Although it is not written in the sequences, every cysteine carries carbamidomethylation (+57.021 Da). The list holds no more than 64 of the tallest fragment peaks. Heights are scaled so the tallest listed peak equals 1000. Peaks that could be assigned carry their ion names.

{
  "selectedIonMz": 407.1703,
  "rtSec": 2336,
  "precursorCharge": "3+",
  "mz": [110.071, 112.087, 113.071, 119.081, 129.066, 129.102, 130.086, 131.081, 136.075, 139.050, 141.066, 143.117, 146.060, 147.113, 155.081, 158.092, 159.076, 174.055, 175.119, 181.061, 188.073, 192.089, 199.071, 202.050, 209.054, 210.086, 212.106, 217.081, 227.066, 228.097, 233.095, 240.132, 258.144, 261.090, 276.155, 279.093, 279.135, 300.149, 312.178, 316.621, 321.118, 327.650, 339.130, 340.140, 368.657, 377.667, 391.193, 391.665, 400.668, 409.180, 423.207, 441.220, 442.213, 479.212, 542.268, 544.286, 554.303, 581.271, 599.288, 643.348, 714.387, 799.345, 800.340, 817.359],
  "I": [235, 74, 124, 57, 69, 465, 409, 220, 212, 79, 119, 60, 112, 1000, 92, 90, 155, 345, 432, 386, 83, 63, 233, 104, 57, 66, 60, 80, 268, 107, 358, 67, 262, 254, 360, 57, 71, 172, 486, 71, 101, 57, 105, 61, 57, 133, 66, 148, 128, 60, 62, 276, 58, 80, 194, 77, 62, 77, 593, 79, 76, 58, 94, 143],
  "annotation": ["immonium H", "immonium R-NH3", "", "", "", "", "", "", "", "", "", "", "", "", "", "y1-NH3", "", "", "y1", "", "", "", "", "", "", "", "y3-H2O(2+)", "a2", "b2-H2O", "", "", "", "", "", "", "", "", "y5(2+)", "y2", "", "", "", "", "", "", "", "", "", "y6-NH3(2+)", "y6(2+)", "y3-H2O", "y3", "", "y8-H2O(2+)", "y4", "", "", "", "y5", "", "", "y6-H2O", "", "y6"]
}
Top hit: EDGTW(diox)GTEHR
Probability correct: 0.90
Chemical formula: C49H70N16O21 | Precursor mass error: -0.9 ppm | Explained intensity: 32% | Bond coverage: 6 of 9 | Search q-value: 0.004 | Protein's organism: Mus musculus | Stretches of unproven order: E1-T4

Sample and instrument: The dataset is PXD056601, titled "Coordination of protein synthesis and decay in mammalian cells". Species: Mus musculus. Digested with trypsin. Run on Orbitrap Exploris 480, fragmented with HCD.